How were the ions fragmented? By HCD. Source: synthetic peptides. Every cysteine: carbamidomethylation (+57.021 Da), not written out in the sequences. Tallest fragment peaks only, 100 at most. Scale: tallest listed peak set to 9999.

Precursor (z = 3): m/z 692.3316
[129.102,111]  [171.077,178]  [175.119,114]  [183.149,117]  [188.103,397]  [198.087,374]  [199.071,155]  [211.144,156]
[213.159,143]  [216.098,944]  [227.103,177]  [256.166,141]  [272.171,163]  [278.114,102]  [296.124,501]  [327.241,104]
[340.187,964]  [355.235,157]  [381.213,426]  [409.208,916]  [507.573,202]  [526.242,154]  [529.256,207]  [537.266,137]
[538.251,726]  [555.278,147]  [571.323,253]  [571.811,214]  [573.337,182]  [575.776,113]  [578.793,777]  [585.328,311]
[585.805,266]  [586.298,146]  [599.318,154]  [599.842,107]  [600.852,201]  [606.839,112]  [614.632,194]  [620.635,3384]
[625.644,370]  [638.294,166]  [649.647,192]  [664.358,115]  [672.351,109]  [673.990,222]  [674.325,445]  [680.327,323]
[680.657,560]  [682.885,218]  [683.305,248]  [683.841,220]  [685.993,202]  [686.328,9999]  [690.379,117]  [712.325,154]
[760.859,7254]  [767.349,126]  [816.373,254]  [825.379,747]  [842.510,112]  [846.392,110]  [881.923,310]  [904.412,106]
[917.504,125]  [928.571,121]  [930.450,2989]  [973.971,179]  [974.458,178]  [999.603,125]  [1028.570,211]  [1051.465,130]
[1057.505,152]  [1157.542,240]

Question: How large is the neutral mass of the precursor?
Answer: The m/z less the proton mass (1.00728), all multiplied by 3, is 2073.973 Da.

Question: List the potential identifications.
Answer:
1. QSPLEPCLVFHEGGYWR	very strong

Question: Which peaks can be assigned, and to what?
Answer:
- 175.119: y1
- 767.349: y6
- 904.412: y7
- 1051.465: y8
- 526.242: y8²⁺
- 575.776: y9²⁺
- 760.859: y12²⁺
- 825.379: y13²⁺
- 881.923: y14²⁺
- 930.450: y15²⁺
- 620.635: y15³⁺
- 973.971: y16²⁺
- 649.647: y16³⁺
- 216.098: b2
- 555.278: b5
- 816.373: y13-H2O²⁺
- 198.087: b2-H2O
- 199.071: b2-NH3
- 296.124: b3-NH3
- 409.208: b4-NH3
- 537.266: b5-H2O
- 538.251: b5-NH3
- 188.103: a2
- 686.328: p-H2O³⁺
- 183.149: internal PL-CO
- 211.144: internal PL
- 213.159: internal LV
- 227.103: internal EP
- 278.114: internal GGY
- 340.187: internal PLE